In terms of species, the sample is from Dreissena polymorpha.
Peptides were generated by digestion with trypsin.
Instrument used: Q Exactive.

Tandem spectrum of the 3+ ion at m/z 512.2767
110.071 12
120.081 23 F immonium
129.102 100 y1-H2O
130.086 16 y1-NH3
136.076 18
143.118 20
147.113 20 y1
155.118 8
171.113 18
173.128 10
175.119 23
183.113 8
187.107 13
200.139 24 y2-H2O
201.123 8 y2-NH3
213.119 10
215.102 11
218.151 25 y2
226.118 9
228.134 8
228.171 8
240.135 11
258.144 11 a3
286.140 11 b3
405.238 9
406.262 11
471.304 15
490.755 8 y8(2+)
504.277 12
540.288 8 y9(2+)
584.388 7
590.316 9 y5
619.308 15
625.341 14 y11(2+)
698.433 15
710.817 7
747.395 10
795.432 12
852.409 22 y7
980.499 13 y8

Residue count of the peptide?
The peptide is 14 residues long.

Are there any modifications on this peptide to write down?
No, nothing to report.

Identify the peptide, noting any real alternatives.
DGIAVVKFDEKDAK - very high

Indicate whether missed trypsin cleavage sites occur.
2 left uncut: after K7 and K11.

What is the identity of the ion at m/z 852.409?
The ion at m/z 852.409 is y7, corresponding to the last 7 residues (FDEKDAK), charge 1+.

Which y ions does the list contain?
y1, y2, y5, y7, y8, y9 and y11.